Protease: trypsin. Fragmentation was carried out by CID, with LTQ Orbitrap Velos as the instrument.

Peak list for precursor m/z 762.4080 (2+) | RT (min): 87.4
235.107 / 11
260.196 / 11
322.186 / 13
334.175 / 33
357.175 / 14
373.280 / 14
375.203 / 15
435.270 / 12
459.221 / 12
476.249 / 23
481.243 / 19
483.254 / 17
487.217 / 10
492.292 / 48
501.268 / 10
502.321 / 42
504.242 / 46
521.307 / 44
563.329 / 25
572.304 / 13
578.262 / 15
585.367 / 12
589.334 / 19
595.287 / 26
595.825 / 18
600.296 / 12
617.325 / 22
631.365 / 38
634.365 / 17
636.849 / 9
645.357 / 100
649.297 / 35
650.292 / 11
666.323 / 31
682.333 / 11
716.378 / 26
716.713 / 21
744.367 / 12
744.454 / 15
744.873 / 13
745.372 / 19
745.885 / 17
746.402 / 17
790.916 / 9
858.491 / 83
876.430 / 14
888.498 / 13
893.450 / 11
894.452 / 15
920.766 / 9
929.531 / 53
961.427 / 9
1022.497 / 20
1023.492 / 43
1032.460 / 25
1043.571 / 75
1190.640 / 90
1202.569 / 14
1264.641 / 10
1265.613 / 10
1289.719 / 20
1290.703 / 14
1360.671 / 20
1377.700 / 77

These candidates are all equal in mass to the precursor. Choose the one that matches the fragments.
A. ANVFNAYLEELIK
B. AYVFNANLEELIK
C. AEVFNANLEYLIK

The answer is B. Matched fragment ions of the b and y series: 9 for A, 20 for B and 4 for C.

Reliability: very strong, 99%
Ions assigned: 235.107 b2; 260.196 y2; 334.175 b3; 357.175 internal-NLE; 373.280 y3; 481.243 b4; 502.321 y4; 578.262 b5-NH3; 595.287 b5; 595.825 y10^2; 631.365 y5; 636.849 y11-NH3^2; 645.357 y11^2; 649.297 b6-NH3; 666.323 b6; 744.454 y6; 858.491 y7; 876.430 b8-NH3; 893.450 b8; 929.531 y8; 1022.497 b9; 1043.571 y9; 1190.640 y10; 1289.719 y11; 1360.671 b12-NH3; 1377.700 b12